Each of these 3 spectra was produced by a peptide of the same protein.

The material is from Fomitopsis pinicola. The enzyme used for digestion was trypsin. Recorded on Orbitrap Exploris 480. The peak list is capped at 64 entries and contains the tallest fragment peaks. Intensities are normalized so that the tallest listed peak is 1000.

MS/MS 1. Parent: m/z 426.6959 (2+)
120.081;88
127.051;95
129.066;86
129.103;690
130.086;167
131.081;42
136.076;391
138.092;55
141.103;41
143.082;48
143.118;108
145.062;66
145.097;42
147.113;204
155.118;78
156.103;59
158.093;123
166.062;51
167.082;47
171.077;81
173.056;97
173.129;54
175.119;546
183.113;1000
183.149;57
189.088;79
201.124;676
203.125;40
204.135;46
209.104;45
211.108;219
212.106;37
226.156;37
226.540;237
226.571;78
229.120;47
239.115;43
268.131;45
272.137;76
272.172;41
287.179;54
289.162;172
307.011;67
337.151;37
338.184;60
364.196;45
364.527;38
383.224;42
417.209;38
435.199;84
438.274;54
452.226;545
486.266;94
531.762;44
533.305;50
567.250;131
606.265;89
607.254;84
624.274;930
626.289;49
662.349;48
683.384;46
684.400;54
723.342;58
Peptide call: EVGDYNR [99%]
Assigned peaks:
120.081;88 [?]
127.051;95 [?]
129.066;86 [?]
129.103;690 [?]
130.086;167 [?]
131.081;42 [?]
136.076;391 [Y immonium]
138.092;55 [?]
141.103;41 [?]
143.082;48 [?]
143.118;108 [?]
145.062;66 [GD-CO internal]
145.097;42 [?]
147.113;204 [?]
155.118;78 [?]
156.103;59 [?]
158.093;123 [y1-NH3+]
166.062;51 [?]
167.082;47 [?]
171.077;81 [?]
173.056;97 [GD internal]
173.129;54 [?]
175.119;546 [y1+]
183.113;1000 [?]
183.149;57 [?]
189.088;79 [?]
201.124;676 [a2+]
203.125;40 [?]
204.135;46 [?]
209.104;45 [?]
211.108;219 [b2-H2O+]
212.106;37 [?]
226.156;37 [?]
226.540;237 [?]
226.571;78 [?]
229.120;47 [b2+]
239.115;43 [?]
268.131;45 [b3-H2O+]
272.137;76 [y2-NH3+]
272.172;41 [?]
287.179;54 [?]
289.162;172 [y2+]
307.011;67 [?]
337.151;37 [?]
338.184;60 [?]
364.196;45 [?]
364.527;38 [?]
383.224;42 [?]
417.209;38 [?]
435.199;84 [y3-NH3+]
438.274;54 [?]
452.226;545 [y3+]
486.266;94 [?]
531.762;44 [?]
533.305;50 [?]
567.250;131 [y4+]
606.265;89 [y5-H2O+]
607.254;84 [?]
624.274;930 [y5+]
626.289;49 [?]
662.349;48 [?]
683.384;46 [?]
684.400;54 [?]
723.342;58 [y6+]

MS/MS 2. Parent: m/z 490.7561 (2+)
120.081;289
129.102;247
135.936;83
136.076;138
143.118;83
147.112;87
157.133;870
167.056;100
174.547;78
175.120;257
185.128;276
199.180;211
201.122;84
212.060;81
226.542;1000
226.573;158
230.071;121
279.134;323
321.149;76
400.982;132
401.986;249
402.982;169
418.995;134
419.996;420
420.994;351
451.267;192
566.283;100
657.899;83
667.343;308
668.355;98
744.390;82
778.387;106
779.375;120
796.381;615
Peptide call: ALETDLYR [98%]
Assigned peaks:
120.081;289 [?]
129.102;247 [?]
135.936;83 [?]
136.076;138 [Y immonium]
143.118;83 [?]
147.112;87 [?]
157.133;870 [a2+]
167.056;100 [?]
174.547;78 [?]
175.120;257 [y1+]
185.128;276 [b2+]
199.180;211 [?]
201.122;84 [?]
212.060;81 [?]
226.542;1000 [?]
226.573;158 [?]
230.071;121 [?]
279.134;323 [?]
321.149;76 [y2-NH3+]
400.982;132 [?]
401.986;249 [?]
402.982;169 [?]
418.995;134 [?]
419.996;420 [?]
420.994;351 [?]
451.267;192 [y3+]
566.283;100 [y4+]
657.899;83 [?]
667.343;308 [y5+]
668.355;98 [?]
744.390;82 [?]
778.387;106 [y6-H2O+]
779.375;120 [?]
796.381;615 [y6+]

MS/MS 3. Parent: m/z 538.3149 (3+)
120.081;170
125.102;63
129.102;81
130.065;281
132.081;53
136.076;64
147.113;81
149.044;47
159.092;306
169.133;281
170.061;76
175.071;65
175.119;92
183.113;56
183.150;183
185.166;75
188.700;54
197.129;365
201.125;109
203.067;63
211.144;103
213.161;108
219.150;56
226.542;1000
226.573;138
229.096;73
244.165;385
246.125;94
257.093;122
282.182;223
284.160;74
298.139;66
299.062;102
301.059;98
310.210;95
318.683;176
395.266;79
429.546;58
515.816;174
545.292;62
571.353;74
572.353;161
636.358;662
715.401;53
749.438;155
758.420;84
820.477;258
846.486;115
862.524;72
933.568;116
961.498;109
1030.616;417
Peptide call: WSPVLPIALPHQVR [99%]
Assigned peaks:
120.081;170 [?]
125.102;63 [?]
129.102;81 [?]
130.065;281 [?]
132.081;53 [?]
136.076;64 [?]
147.113;81 [?]
149.044;47 [?]
159.092;306 [W immonium]
169.133;281 [?]
170.061;76 [?]
175.071;65 [?]
175.119;92 [y1+]
183.113;56 [?]
183.150;183 [?]
185.166;75 [?]
188.700;54 [?]
197.129;365 [?]
201.125;109 [?]
203.067;63 [?]
211.144;103 [?]
213.161;108 [?]
219.150;56 [?]
226.542;1000 [?]
226.573;138 [?]
229.096;73 [?]
244.165;385 [?]
246.125;94 [a2+]
257.093;122 [?]
282.182;223 [PIA internal]
284.160;74 [SPV internal]
298.139;66 [?]
299.062;102 [?]
301.059;98 [?]
310.210;95 [PVL internal]
318.683;176 [y5++]
395.266;79 [LPIA internal]
429.546;58 [?]
515.816;174 [y9++]
545.292;62 [?]
571.353;74 [?]
572.353;161 [y10++]
636.358;662 [y5+]
715.401;53 [?]
749.438;155 [y6+]
758.420;84 [?]
820.477;258 [y7+]
846.486;115 [b8-H2O+]
862.524;72 [?]
933.568;116 [y8+]
961.498;109 [?]
1030.616;417 [y9+]

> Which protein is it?
Cytochrome P450 (FOMPIDRAFT_1023064, S8E9Z2, Fomitopsis schrenkii).

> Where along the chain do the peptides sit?
EVGDYNR (234-240), ALETDLYR (241-248), WSPVLPIALPHQVR (352-365).

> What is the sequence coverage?
The peptides include 29 of the 499 residues of the protein (6%).